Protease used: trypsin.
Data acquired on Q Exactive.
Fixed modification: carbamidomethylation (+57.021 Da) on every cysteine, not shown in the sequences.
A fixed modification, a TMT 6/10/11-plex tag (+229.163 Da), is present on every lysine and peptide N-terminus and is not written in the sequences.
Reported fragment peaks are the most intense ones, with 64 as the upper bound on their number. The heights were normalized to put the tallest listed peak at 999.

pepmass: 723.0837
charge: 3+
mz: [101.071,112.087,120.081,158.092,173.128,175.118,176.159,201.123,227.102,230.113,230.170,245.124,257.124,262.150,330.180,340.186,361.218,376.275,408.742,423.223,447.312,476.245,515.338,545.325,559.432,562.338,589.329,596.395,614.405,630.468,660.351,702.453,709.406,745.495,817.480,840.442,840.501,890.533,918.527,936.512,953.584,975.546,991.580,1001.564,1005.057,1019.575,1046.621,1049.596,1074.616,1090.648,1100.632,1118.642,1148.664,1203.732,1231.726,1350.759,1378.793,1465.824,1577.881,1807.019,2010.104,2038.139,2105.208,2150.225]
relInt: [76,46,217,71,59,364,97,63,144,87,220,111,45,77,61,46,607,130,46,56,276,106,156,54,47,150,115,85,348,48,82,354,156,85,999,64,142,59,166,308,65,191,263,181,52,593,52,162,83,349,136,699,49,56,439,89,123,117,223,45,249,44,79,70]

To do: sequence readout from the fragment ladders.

With a charge of 3+, the precursor at m/z 723.0837 amounts to 2166.229 Da as a neutral molecule.

Take water plus a proton (19.018) as the start and read the y series from the C-terminus:
y1 175.118: +156.100 = R
y2 262.150: +87.032 = S
y3 361.218: +99.068 = V
y4 476.245: +115.027 = D
y5 589.329: +113.084 = L/I
y? 936.512: +347.183 = a stretch of undetermined residues
y? 1049.596: +113.084 = L/I
y? 1148.664: +99.068 = V
y? 1350.759: +202.095 = possibly A + M, or T + T (order not shown)
How far from the last y ion to MH+? 816.48 = a stretch of undetermined residues

b series from the N-terminal end, starting value H+ (1.007):
b2 702.453: +701.446 = possibly D + K(+229.16), after taking off the terminal +229.16 (order not shown)
b3 817.480: +115.027 = D
b4 918.527: +101.047 = T
b5 1019.575: +101.048 = T
b6 1118.642: +99.067 = V
b7 1231.726: +113.084 = L/I
b8 1378.793: +147.067 = F
b9 1465.824: +87.031 = S
b? 1807.019: +341.195 = a stretch of undetermined residues
End of the b ladder to MH+ - H2O: 342.21 = a stretch of undetermined residues

Joining the ladders at b 1465.824 and y 589.329: 113.09 = L/I

That gives <gap 701.446>DTTVLFSLLDVSR; these steps do not settle the rest. Read L as L or I.

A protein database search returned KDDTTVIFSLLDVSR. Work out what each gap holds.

[TMT6plex]-K[TMT6plex]D weighs 701.448, for the gap of 701.446.
Calculated mass 2166.230 Da; observed 2166.229 Da.

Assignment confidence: confident
Interpreted peaks: 817.480 b3; 1118.642 b6; 361.218 y3; 1019.575 b5; 1231.726 b7; 175.118 y1; 702.453 b2; 1090.648 a6; 936.512 y8; 991.580 a5; 230.170 whole tag; 120.081 imm F; 1001.564 b5-H2O; 918.527 b4; 1049.596 y9; 1100.632 b6-H2O; 1378.793 b8; 1465.824 b9; 589.329 y5; 245.124 y2-NH3; 476.245 y4; 1350.759 y12; 230.113 y4-NH3^2; 262.150 y2; 158.092 y1-NH3; 201.123 int. TV; 173.128 int. TV-CO; 890.533 a4; 1203.732 a7; 1148.664 y10; 559.432 a1; 112.087 imm R-NH3; 1807.019 b12